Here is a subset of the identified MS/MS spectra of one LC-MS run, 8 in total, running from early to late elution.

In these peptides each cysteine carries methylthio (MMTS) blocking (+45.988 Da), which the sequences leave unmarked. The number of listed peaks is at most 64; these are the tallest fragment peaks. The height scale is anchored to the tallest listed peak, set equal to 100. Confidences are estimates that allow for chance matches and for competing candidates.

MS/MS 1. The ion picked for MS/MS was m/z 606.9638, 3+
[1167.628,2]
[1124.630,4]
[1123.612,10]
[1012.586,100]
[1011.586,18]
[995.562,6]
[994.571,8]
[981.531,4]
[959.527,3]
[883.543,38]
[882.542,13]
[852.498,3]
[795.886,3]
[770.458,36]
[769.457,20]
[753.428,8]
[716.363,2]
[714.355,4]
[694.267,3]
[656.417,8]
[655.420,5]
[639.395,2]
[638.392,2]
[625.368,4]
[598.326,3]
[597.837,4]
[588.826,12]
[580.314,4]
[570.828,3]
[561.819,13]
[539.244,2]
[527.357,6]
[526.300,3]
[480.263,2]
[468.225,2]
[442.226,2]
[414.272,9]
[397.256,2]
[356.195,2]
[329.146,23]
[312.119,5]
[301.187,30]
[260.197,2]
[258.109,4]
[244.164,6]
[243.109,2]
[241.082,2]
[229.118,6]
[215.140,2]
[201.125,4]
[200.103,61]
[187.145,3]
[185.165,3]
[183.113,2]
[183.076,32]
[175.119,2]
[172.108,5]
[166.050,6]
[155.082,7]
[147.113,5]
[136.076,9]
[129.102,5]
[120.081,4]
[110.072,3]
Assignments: y1+ +K at 147.113, y2+ +I at 260.197, y3+ +H at 397.256, y4+ +E at 526.300, y5+ +V at 625.368, y6+ +Q at 753.428, y7+ +V at 852.498, y8+ +E at 981.531, y13++ at 714.355, y14++ +Y at 795.886, b2+ +LD at 229.118, y1-H2O+ at 129.102, a2+ at 201.125, imm(H) at 110.072, imm(Y) at 136.076
Proposed sequence: LDYGGM[Oxidation]GQEVQVEHIK
Match probability: 90%
Backbone bonds with an ion: 10 of 15; Protein: Carboxymethylenebutenolidase homolog (Cmbl, Q7TP52); Taxon: Rattus norvegicus

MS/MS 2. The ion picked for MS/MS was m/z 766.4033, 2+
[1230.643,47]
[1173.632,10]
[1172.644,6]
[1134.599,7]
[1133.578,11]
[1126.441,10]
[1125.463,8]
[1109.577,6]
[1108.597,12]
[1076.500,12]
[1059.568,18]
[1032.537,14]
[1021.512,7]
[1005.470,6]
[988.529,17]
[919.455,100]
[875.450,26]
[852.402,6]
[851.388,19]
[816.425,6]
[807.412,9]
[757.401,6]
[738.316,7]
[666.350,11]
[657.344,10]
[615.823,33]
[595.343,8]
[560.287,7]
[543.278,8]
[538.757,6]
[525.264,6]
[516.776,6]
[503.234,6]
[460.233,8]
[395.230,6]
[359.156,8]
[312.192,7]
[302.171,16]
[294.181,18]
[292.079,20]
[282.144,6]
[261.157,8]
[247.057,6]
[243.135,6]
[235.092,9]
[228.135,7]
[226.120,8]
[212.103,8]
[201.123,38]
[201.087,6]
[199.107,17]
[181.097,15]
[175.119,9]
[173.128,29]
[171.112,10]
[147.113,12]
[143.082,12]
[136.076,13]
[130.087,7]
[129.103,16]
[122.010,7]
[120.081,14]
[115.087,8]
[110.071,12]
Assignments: y1+ +K at 147.113, y2+ +N at 261.157, y8+ at 919.455, y8++ at 460.233, y9+ +L at 1032.537, y9++ at 516.776, y10+ +T at 1133.578, y11+ +P at 1230.643, y11++ at 615.823, y12++ +T at 666.350, b2+ +SL at 201.123, b3+ +T at 302.171, y1-H2O+ at 129.103, y1-NH3+ at 130.087, y12-H2O++ at 657.344, b6-H2O+ at 595.343, a2+ at 173.128, prec-H2O++ at 757.401, int(TP-CO) at 171.112, int(TP-H2O) at 181.097, int(TP) at 199.107, int(LN) at 228.135, int(LTP-H2O) at 294.181, int(LTP) at 312.192
Proposed sequence: SLTPTLPMESTLNK
Match probability: 99%
Backbone bonds with an ion: 7 of 13; Protein: Calpastatin (Cast, P27321); Taxon: Rattus norvegicus

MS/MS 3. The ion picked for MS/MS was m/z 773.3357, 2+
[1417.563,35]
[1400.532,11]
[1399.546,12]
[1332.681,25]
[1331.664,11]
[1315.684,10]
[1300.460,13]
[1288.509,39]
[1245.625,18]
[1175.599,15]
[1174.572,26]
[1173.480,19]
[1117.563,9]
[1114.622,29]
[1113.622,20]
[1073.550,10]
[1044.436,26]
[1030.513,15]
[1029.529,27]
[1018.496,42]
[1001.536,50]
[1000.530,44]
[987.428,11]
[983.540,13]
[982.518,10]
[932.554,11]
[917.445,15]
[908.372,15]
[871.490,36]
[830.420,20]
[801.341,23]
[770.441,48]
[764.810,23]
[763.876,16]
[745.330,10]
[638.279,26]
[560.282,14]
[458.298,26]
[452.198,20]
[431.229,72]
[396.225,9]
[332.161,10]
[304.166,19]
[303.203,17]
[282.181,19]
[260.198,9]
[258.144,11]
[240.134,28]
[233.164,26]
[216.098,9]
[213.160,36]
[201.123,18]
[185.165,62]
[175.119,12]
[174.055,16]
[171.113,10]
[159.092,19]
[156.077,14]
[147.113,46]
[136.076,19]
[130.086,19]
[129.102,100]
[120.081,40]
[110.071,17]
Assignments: y1+ +K at 147.113, y3+ +GV at 303.203, y4+ +C at 452.198, y5+ +W at 638.279, y6+ +Y at 801.341, y7+ +W at 987.428, y8+ +G at 1044.436, y9+ +E at 1173.480, y10+ +D at 1288.509, y11+ +E at 1417.563, b2+ +KE at 258.144, b6+ at 745.330, b7+ +Y at 908.372, b10+ +WCG at 1300.460, b11+ +V at 1399.546, y1-H2O+ at 129.102, y1-NH3+ at 130.086, y11-NH3+ at 1400.532, b2-H2O+ at 240.134, prec-NH3++ at 764.810, imm(Y) at 136.076, imm(W) at 159.092
Proposed sequence: KEDEGWYWCGVK
Match probability: 99%
Backbone bonds with an ion: 11 of 11; Protein: Polymeric immunoglobulin receptor (Pigr, P15083); Taxon: Rattus norvegicus

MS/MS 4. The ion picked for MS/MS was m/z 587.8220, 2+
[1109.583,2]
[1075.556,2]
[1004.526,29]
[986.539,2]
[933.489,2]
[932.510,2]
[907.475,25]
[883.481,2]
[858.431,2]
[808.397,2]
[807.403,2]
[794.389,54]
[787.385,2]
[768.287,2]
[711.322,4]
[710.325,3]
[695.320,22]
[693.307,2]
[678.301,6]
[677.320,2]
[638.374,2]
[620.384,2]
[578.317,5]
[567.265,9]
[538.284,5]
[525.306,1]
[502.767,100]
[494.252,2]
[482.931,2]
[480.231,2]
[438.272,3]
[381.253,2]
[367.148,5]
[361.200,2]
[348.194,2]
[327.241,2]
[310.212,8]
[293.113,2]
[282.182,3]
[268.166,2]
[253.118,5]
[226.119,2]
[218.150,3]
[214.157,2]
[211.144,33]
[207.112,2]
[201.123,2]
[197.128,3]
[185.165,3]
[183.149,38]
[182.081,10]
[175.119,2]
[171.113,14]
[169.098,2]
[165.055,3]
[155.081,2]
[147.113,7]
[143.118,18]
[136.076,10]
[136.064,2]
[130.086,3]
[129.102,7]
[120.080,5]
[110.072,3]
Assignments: y1+ +K at 147.113, y2+ +A at 218.150, y3+ +C at 367.148, y4+ +L at 480.231, y5+ +S at 567.265, y6+ +Q at 695.320, y7+ +V at 794.389, y8+ +L at 907.475, y9+ +P at 1004.526, y9++ at 502.767, y10+ +A at 1075.556, y10++ at 538.284, b2+ +VA at 171.113, b3+ +P at 268.166, b4+ +L at 381.253, y1-H2O+ at 129.102, y1-NH3+ at 130.086, y2-NH3+ at 201.123, y6-NH3+ at 678.301, y9-NH3++ at 494.252, a2+ at 143.118, int(AP) at 169.098, int(PL-CO) at 183.149, int(PL) at 211.144, int(APL) at 282.182, int(PLV) at 310.212, int(PLVQ) at 438.272, int(PLVQS) at 525.306
Proposed sequence: VAPLVQSLCAK
Match probability: 99%
Backbone bonds with an ion: 10 of 10; Protein: Acyl-CoA (8-3)-desaturase (Fads1, Q920R3); Taxon: Rattus norvegicus

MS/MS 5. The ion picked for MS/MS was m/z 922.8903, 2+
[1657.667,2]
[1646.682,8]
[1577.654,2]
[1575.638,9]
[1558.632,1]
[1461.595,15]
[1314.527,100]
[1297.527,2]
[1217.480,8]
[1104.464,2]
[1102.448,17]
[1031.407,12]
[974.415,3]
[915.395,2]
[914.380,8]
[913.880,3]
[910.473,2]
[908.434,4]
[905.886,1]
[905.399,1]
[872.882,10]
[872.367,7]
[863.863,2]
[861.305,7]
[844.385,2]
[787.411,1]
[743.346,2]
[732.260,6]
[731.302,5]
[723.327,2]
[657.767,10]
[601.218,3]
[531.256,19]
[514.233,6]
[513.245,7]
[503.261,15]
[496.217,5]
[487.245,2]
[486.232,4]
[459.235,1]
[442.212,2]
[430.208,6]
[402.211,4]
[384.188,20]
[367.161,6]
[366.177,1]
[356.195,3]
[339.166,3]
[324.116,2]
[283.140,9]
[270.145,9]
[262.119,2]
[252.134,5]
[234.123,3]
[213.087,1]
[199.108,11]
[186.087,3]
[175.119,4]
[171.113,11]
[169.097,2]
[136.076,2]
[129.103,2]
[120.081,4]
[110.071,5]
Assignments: y1+ +R at 175.119, y2+ +C at 324.116, y4+ +NY at 601.218, y5+ +M at 732.260, y6+ +E at 861.305, y8+ +GL at 1031.407, y9+ +A at 1102.448, y10+ +D at 1217.480, y11+ +P at 1314.527, y11++ at 657.767, y12+ +F at 1461.595, y12++ at 731.302, y13+ +N at 1575.638, y14+ +A at 1646.682, y15++ +P at 872.367, b2+ +TP at 199.108, b3+ +A at 270.145, b4+ +N at 384.188, b5+ +F at 531.256, b3-H2O+ at 252.134, b4-H2O+ at 366.177, b4-NH3+ at 367.161, b5-H2O+ at 513.245, b5-NH3+ at 514.233, a2+ at 171.113, a4+ at 356.195, a5+ at 503.261, prec-H2O++ at 913.880, prec-NH3++ at 914.380, int(PA) at 169.097, int(AN) at 186.087, int(PD) at 213.087, int(NF-CO) at 234.123, int(NF) at 262.119, int(PAN) at 283.140, int(PANF) at 430.208, imm(F) at 120.081, imm(Y) at 136.076
Proposed sequence: TPANFPDAGLEMNYCR
Match probability: 99%
Backbone bonds with an ion: 13 of 15; Protein: Plasminogen (Plg, Q01177); Taxon: Rattus norvegicus

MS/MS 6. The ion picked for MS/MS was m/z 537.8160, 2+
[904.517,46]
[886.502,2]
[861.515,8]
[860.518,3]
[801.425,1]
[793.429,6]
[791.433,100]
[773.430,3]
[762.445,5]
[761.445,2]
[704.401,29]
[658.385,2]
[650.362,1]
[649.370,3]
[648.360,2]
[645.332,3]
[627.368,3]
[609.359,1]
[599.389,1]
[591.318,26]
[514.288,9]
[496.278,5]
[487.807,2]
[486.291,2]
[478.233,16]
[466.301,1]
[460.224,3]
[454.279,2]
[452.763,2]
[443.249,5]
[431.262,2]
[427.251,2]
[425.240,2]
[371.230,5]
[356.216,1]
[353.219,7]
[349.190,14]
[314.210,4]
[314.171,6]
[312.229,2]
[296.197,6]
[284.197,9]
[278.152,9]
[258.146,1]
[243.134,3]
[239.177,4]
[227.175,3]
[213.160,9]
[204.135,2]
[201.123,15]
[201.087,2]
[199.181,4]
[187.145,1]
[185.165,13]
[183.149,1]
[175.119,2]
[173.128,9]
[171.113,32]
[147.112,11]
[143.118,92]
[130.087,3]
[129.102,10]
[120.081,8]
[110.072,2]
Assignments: y1+ +K at 147.112, y2+ +M at 278.152, y3+ +A at 349.190, y4+ +E at 478.233, y5+ +L at 591.318, y6+ +L at 704.401, y7+ +S at 791.433, y8+ +I at 904.517, y8++ at 452.763, b2+ +GI at 171.113, b3+ +I at 284.197, b4+ +S at 371.230, y1-H2O+ at 129.102, y1-NH3+ at 130.087, y4-H2O+ at 460.224, y7-H2O+ at 773.430, y8-H2O+ at 886.502, b4-H2O+ at 353.219, b5-H2O+ at 466.301, a2+ at 143.118, int(IS-CO) at 173.128, int(II-CO) at 199.181, int(EA) at 201.087, int(IS) at 201.123, int(II) at 227.175, int(LE) at 243.134, int(IIS-H2O) at 296.197, int(LEA) at 314.171, int(IIS) at 314.210, int(LLE) at 356.216, int(SLLE) at 443.249
Proposed sequence: GIISLLEAMK
Match probability: 99%
Backbone bonds with an ion: 8 of 9

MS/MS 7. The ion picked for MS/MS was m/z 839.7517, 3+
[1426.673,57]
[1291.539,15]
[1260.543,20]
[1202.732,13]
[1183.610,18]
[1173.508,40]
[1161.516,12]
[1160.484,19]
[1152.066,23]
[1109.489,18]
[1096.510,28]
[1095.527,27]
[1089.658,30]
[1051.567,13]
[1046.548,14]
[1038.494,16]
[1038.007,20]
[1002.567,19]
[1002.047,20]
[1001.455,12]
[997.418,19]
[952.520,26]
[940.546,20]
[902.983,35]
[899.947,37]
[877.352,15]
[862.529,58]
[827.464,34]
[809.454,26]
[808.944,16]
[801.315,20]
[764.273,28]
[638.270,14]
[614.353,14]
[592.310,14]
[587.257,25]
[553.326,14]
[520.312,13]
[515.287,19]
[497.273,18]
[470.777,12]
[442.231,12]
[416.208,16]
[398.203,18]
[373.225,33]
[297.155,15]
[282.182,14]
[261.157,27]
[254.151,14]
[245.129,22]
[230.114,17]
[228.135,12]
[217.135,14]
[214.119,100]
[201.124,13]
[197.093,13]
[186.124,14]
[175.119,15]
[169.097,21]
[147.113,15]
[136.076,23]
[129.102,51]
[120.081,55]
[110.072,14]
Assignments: y1+ +K at 147.113, y6+ at 764.273, y7+ +L at 877.352, y10+ +PAQ at 1173.508, y10++ at 587.257, y11+ +S at 1260.543, b2+ +IS at 201.124, b9+ at 827.464, b10+ +I at 940.546, y1-H2O+ at 129.102, b3-H2O+ at 254.151, b9-H2O+ at 809.454, imm(Y) at 136.076
Proposed sequence: ISALQSAGVIVSMSPAQLGTCM[Oxidation]YK
Match probability: 90%
Backbone bonds with an ion: 8 of 23; Protein: Succinate--CoA ligase [ADP/GDP-forming] subunit alpha, mitochondrial (Suclg1, P13086); Taxon: Rattus norvegicus

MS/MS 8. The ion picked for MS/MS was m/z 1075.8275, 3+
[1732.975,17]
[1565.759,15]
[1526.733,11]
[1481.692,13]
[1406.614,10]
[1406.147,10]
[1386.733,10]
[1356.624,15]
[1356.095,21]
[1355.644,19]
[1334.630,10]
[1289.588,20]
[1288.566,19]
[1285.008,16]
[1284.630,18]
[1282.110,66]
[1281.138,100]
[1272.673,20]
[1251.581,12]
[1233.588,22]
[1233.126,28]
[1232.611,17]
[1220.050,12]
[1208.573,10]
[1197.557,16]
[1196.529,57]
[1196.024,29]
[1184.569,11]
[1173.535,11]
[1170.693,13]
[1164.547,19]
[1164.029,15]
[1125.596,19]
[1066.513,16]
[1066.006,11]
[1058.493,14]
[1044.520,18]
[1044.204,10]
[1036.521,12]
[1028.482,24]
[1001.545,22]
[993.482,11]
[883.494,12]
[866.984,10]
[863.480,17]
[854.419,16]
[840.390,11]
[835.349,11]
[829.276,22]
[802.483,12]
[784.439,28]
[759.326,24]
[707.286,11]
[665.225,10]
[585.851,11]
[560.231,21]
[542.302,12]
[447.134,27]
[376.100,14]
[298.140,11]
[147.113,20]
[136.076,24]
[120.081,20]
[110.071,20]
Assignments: y7+ at 784.439, y8+ +V at 883.494, y11+ +FLE at 1272.673, y15+ at 1732.975, y15++ at 866.984, y18++ +PGD at 1001.545, y22++ at 1232.611, y23++ +P at 1281.138, y24++ +C at 1355.644, y25++ +T at 1406.147, b6+ at 665.225, int(CEP) at 376.100, imm(H) at 110.071, imm(F) at 120.081
Proposed sequence: LGEDTCPPSCEPGDPLHLFLEVPSSQPLR
Match probability: 90%
Backbone bonds with an ion: 9 of 28; Protein: Protein 4.2 (Epb42, A6HPL9); Taxon: Rattus norvegicus

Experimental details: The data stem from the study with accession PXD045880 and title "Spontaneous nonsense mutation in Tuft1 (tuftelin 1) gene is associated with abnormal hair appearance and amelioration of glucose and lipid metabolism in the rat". Biological source: Rattus norvegicus. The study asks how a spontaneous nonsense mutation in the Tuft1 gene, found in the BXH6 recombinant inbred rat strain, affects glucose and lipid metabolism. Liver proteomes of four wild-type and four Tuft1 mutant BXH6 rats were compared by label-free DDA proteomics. The digest was prepared with trypsin. Peptides were fragmented with HCD and the spectra were recorded on Orbitrap Exploris 480.